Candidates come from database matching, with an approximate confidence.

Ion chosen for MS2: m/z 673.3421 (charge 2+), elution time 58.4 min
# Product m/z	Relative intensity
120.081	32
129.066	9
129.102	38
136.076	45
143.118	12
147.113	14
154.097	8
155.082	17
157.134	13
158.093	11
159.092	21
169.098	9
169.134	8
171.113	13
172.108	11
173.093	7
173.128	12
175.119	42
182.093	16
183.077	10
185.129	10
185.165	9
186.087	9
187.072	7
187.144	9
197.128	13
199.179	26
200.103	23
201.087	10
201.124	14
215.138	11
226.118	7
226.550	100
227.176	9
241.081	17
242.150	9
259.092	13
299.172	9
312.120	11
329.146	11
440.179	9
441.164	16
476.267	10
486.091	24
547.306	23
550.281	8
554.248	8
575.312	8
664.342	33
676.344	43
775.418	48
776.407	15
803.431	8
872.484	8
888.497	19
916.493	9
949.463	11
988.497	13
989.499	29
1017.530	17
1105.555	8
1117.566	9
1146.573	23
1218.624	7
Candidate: QAEELVQ(+0.98)AGLMR (very strong)
PTMs: deamidation on Q7
Calculated monoisotopic mass: 1344.6708 Da
Bond coverage: 8 of 11
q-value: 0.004
Precursor neutral mass: 1344.670 Da
Fragment matches: 175.119 -> y1; 476.267 -> y4; 547.306 -> y5; 676.344 -> y6; 775.418 -> y7; 888.497 -> y8; 1017.530 -> y9; 1146.573 -> y10; 200.103 -> b2; 329.146 -> b3; 158.093 -> y1-NH3; 182.093 -> b2-H2O; 183.077 -> b2-NH3; 312.120 -> b3-NH3; 440.179 -> b4-H2O; 441.164 -> b4-NH3; 554.248 -> b5-NH3; 172.108 -> a2; 664.342 -> parent-H2O 2+; 242.150 -> internal AGL

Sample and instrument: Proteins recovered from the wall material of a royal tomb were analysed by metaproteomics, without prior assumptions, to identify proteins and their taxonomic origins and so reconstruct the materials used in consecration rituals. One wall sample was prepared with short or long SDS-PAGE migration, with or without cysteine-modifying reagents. Recorded for this sample: material: tomb wall material. Digestion enzyme: trypsin. Fragmentation was carried out by HCD, with Orbitrap Exploris 480 as the instrument.